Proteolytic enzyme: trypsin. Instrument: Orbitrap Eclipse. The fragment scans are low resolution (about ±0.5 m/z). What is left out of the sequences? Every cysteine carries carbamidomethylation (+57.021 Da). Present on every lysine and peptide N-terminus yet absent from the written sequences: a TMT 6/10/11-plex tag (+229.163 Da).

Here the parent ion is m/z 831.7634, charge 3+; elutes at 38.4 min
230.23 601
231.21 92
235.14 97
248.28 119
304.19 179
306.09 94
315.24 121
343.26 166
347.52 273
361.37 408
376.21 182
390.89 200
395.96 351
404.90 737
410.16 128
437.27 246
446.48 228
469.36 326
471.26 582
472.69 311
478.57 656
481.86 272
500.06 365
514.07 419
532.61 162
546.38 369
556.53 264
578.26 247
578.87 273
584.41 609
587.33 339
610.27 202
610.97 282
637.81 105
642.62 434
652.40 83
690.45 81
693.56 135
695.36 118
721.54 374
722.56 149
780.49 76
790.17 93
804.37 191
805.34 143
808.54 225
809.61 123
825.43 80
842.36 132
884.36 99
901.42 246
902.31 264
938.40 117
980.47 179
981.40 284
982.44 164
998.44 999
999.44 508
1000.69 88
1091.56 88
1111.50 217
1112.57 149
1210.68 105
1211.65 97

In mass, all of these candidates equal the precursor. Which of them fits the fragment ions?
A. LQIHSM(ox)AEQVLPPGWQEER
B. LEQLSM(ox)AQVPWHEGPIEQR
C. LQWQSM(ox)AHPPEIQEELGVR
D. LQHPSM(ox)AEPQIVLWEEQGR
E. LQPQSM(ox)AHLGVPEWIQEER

It's A: LQIHSM(ox)AEQVLPPGWQEER. b and y ions matched: 19 for A, 3 for B, 3 for C, 4 for D and 3 for E.

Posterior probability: 99%
Labelled peaks:
304.19 → y2
804.37 → y6
901.42 → y7
998.44 → y8
500.06 → y8++
1111.50 → y9
1210.68 → y10
343.26 → b1
471.26 → b2
584.41 → b3
721.54 → b4
361.37 → b4++
808.54 → b5
404.90 → b5++
478.57 → b6++
514.07 → b7++
578.26 → b8++
642.62 → b9++
884.36 → y7-NH3
980.47 → y8-H2O
981.40 → y8-NH3
938.40 → b6-NH3
315.24 → a1
780.49 → a5
556.53 → y9++ or a3
722.56 → b4 isotope
809.61 → b5 isotope
982.44 → y8-NH3 isotope
999.44 → y8 isotope
1112.57 → y9 isotope
1211.65 → y10 isotope